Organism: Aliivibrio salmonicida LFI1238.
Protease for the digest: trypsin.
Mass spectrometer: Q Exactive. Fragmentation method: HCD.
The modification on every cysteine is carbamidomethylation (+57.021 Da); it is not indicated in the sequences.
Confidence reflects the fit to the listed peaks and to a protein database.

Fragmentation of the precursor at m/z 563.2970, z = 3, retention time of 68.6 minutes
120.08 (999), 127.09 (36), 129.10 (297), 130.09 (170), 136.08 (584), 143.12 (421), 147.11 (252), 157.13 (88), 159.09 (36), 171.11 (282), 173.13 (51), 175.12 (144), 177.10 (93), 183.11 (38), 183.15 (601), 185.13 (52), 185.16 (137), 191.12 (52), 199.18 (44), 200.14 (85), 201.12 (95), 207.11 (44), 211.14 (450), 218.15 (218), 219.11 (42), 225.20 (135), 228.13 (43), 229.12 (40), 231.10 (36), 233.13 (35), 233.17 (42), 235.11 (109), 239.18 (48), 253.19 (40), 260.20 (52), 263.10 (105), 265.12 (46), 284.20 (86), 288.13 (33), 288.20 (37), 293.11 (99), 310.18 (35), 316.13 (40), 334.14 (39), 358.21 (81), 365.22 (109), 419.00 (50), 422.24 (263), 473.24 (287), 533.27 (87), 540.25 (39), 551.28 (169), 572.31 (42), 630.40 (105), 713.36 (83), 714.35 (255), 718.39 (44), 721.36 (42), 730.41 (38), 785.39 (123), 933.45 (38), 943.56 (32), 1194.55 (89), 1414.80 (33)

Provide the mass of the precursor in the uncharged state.
1686.869 Da = 3 × (m/z − 1.00728).

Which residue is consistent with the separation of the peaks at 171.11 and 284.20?
A gap of 113.09 fits leucine or isoleucine (L/I), residue mass 113.08.

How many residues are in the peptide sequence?
Its length is 15 residues.

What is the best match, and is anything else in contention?
GLLPLFDFAYQ[Deamidated]GFAK
Reliability: 0.99
Next best: n/a

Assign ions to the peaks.
imm. F: 120.08
y1-H2O: 129.10
y1-NH3: 130.09
imm. Y: 136.08
a2: 143.12
y1: 147.11
b2: 171.11
y3(2+): 183.11
LP-CO internal: 183.15
FA-CO internal: 191.12
y2-H2O: 200.14
y2-NH3: 201.12
AY-CO internal: 207.11
LP internal: 211.14
y2: 218.15
FA internal: 219.11
AY internal: 235.11
FD internal: 263.10
YQ[Deamidated]-CO internal: 265.12
b3: 284.20
YQ[Deamidated] internal: 293.11
DFA internal: 334.14
PLF internal: 358.21
y3: 365.22
y4: 422.24
PLFD internal: 473.24
y5: 551.28
y6: 714.35
y7: 785.39
y10: 1194.55

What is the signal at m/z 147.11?
m/z 147.11 is labelled y1, which refers to the last residue (K), charge 1+.

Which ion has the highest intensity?
The m/z 120.08 peak is imm. F, meaning the immonium ion of phenylalanine.

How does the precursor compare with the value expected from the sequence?
The theoretical m/z is 563.2959, which gives an error of +2.0 ppm.

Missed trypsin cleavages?
Missed sites: 0.